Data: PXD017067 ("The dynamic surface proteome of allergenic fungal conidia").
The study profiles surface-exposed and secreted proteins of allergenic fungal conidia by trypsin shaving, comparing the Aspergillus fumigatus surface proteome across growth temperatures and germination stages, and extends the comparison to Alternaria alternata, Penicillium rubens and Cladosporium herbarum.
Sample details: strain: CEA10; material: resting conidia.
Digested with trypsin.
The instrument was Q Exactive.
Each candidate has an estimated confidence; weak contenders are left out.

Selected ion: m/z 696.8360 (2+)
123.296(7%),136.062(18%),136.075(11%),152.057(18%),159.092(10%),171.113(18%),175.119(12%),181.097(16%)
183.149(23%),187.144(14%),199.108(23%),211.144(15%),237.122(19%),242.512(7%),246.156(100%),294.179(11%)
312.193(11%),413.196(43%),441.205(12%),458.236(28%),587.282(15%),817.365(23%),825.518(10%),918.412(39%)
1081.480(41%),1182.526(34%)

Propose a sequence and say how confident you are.
LPTYTTEEPDAR
Estimated confidence: 99%

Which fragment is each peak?
136.075 is immonium Y; 171.113 is PT-28 internal; 175.119 is y1; 181.097 is PT-18 internal; 183.149 is a2; 199.108 is PT internal; 211.144 is b2; 246.156 is y2; 294.179 is b3-18; 312.193 is b3; 441.205 is y4-17; 458.236 is y4; 587.282 is y5; 817.365 is y7; 918.412 is y8; 1081.480 is y9; 1182.526 is y10

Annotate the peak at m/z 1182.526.
The identity of the m/z 1182.526 peak is y10: the last 10 residues (TYTTEEPDAR), charge 1+.

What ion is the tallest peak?
m/z 246.156 is due to y2, that is, the last 2 residues (AR), charge 1+.